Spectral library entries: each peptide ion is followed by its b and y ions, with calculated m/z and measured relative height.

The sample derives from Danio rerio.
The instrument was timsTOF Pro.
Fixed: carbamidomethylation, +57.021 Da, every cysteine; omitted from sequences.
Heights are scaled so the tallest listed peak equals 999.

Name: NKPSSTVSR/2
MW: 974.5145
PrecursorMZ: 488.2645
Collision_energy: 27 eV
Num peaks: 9
243.15 29 b2
262.15 154 y2
340.20 220 b3
361.22 180 y3
427.23 131 b4
462.27 151 y4
549.30 206 y5
636.33 354 y6
733.38 999 y7

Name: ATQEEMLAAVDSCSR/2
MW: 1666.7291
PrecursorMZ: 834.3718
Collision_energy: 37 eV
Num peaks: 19
262.15 410 y2
301.15 519 b3
422.18 200 y3
430.19 290 b4
509.21 719 y4
559.24 949 b5
624.24 719 y5
690.28 549 b6
723.31 589 y6
794.35 809 y7
803.36 999 b7
865.38 749 y8
874.40 90 b8
945.43 519 b9
978.47 230 y9
1044.50 90 b10
1109.51 210 y10
1238.55 90 y11
1367.59 240 y12

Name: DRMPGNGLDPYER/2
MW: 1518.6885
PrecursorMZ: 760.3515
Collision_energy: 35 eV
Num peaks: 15
272.14 372 b2
304.16 122 y2
403.18 197 b3
557.25 223 b5
564.28 999 y4
679.30 191 y5
728.31 191 b7
841.40 48 b8
849.41 106 y7
956.43 430 b9
963.45 48 y8
1020.47 213 y9
1117.53 117 y10
1248.57 117 y11
1345.58 106 b12

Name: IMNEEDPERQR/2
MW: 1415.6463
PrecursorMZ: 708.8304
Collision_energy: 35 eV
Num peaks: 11
303.18 442 y2
359.17 452 b3
459.28 494 y3
588.32 410 y4
617.26 252 b5
685.37 999 y5
732.29 326 b6
800.40 210 y6
1058.49 168 y8
1114.48 95 b9
1172.53 284 y9

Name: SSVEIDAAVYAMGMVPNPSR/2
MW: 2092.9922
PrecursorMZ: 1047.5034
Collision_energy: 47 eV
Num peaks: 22
359.20 359 y3
403.18 999 b4
473.25 796 y4
516.27 359 b5
570.30 921 y5
631.29 515 b6
669.37 406 y6
702.33 609 b7
773.37 999 b8
800.41 343 y7
857.43 156 y8
872.44 671 b9
988.47 921 y9
1035.50 593 b10
1059.51 749 y10
1106.54 156 b11
1222.57 687 y11
1294.60 140 b13
1321.64 796 y12
1392.68 156 y13
1425.64 624 b14
1463.71 343 y14

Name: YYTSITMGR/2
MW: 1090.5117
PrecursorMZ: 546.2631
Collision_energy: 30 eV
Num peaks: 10
232.14 316 y2
327.13 266 b2
363.18 524 y3
428.18 441 b3
464.23 999 y4
577.31 466 y5
664.34 92 y6
729.35 117 b6
765.39 350 y7
928.46 75 y8

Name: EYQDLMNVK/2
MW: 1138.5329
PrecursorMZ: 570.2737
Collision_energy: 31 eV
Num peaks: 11
246.18 154 y2
293.11 227 b2
360.22 999 y3
421.17 135 b3
491.26 603 y4
536.20 212 b4
604.35 265 y5
649.28 97 b5
719.38 594 y6
847.43 188 y7
1010.50 208 y8